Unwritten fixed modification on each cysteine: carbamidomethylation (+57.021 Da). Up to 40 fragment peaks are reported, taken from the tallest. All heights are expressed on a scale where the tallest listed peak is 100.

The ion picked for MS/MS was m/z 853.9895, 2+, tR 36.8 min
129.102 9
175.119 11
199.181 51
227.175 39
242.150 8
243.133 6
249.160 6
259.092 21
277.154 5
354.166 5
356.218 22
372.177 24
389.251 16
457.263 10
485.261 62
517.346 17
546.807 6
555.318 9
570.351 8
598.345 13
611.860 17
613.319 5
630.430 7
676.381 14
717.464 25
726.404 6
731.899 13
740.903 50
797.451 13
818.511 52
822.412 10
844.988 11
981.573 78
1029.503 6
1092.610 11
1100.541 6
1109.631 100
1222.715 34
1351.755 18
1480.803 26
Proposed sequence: LIEEIQYTSIKTIR
Assignment confidence: almost certain
PTMs: none
Molecular formula: C77H131N19O24
Monoisotopic mass: 1705.9614 Da
Matched intensity: 95%
Bond coverage: 12 of 13
Measured neutral mass: 1705.964 Da
Residues whose order the peaks leave open: T12-I13
Explained peaks:
175.119	y1
199.181	a2
227.175	b2
242.150	int IQ
243.133	int IE
259.092	int EE
354.166	int IEE-H2O
356.218	b3
372.177	int IEE
389.251	y3
457.263	a4
485.261	b4
517.346	y4
546.807	y9-NH3++
555.318	y9++
570.351	a5
598.345	b5
611.860	y10++
630.430	y5
676.381	y11++
717.464	y6
726.404	b6
731.899	y12-H2O++
740.903	y12++
797.451	y13++
818.511	y7
844.988	precursor-H2O++
981.573	y8
1092.610	y9-NH3
1109.631	y9
1222.715	y10
1351.755	y11
1480.803	y12

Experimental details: Conditions of this sample: run type: standard; material: synthetic tryptic peptide pool. Tandem mass spectra were obtained on Orbitrap Fusion ETD by means of HCD fragmentation. Origin: chemical peptide synthesis.